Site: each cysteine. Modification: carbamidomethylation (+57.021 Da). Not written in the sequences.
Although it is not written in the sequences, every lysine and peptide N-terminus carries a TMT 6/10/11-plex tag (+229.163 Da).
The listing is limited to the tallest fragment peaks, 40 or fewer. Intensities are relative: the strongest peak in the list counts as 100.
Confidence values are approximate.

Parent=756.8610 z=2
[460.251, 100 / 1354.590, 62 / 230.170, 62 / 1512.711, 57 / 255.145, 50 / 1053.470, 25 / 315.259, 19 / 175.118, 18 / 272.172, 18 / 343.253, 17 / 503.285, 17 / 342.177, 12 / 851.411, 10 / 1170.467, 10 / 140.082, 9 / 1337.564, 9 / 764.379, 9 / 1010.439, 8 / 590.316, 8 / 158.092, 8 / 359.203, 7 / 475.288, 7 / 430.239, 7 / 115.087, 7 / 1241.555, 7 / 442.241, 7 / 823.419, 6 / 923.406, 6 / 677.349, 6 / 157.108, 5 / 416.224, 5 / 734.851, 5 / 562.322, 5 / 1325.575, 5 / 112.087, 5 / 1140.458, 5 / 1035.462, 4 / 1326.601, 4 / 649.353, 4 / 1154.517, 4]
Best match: LCSSSSSDTSPR (near certain, 99%)
Calculated mass: 1511.7089 Da
Matched intensity: 81%
Backbone bonds with an ion: 10 of 11
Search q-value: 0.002
Protein match: Zinc finger C3HC-type protein 1 (Zc3hc1, Q80YV2)
Position in protein: 404-415
Stretches of unproven order: S7-D8
Assigned peaks: y1 +R = 175.118; y2 +P = 272.172; y3 +S = 359.203; y4 +T = 460.251; y9 = 923.406; y10 +S = 1010.439; y11 +C = 1170.467; b1 +L = 343.253; b2 +C = 503.285; b3 +S = 590.316; b4 +S = 677.349; b5 +S = 764.379; b6 +S = 851.411; b8 +SD = 1053.470; b9 +T = 1154.517; b10 +S = 1241.555; y1-H2O = 157.108; y1-NH3 = 158.092; y2-NH3 = 255.145; y3-NH3 = 342.177; y4-H2O = 442.241; b8-H2O = 1035.462; a1 = 315.259; a2 = 475.288; a3 = 562.322; a4 = 649.353; a6 = 823.419; prec = 1512.711; imm. R-NH3 = 112.087; tag ion = 230.170

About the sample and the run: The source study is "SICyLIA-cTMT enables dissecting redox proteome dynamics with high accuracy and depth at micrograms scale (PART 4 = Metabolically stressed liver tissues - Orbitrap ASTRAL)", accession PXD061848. Sample organism: Mus musculus. The study develops SICyLIA-TMT, which labels reduced and reversibly oxidised cysteines with light and heavy iodoacetamide and multiplexes samples with TMT, optionally adding a carrier channel of heavy-labelled peptides. This part analyses liver lysates from obese ob/ob (leptin-deficient) mice and lean wild-type controls on an Orbitrap Astral, to compare with an earlier instrument. Each run holds all TMT-labelled samples mixed together. Recorded for this sample: material: liver; mixed tmt channels: wild type and ob/ob liver. Proteins were subjected to digestion with trypsin. Measured on Orbitrap Astral. These are deconvoluted peaks, so an ion of higher charge, the precursor included, can appear at its 1+ m/z.